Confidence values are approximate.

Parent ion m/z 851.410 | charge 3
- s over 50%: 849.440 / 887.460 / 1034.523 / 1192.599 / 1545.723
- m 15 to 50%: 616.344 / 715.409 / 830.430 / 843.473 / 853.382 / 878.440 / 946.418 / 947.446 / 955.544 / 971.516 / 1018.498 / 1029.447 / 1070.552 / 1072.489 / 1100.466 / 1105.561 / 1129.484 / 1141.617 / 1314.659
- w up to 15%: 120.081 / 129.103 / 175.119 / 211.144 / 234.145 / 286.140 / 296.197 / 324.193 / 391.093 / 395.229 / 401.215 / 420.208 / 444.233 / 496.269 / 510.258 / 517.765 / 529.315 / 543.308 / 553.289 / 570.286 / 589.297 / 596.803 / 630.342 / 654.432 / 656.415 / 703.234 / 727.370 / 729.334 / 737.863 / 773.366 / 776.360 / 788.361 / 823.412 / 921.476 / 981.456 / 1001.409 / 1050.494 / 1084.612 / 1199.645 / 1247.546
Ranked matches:
  VANILHDDC(+47.98)AFLSAFGDVSKPER (0.85)
PTMs: trioxidation on C9 | Formula: C110H170N30O38S | Calculated mass: 2551.2013 Da | Intensity explained: 48% | Species: Homo sapiens
Peak labels: 175.119 = y_1, 401.215 = y_3, 529.315 = y_4, 616.344 = y_5, 715.409 = y_6, 830.430 = y_7, 887.460 = y_8, 444.233 = y_8^2, 1034.523 = y_9, 517.765 = y_9^2, 1105.561 = y_10, 553.289 = y_10^2, 1192.599 = y_11, 596.803 = y_11^2, 878.440 = b_8, 1029.447 = b_9, 1100.466 = b_10, 1247.546 = b_11, 853.382 = b_16-NH3^2, 120.081 = immonium F

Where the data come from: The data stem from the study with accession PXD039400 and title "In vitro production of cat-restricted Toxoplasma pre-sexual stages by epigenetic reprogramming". The study's record names Homo sapiens and Toxoplasma gondii RH. Sample conditions: strain: RH AP2XII-1 mAID / AP2XI-2 mAID; material: infected human foreskin fibroblast cells; genotype: AP2XII-1 and AP2XI-2 conditional double knockdown (auxin-inducible degron); treatment: indole-3-acetic acid (AP2 depletion); time: 48 h; medium: DMEM with 10% fetal bovine serum. Proteins were proteolysed with trypsin. Mass spectrometer used: Q Exactive HF.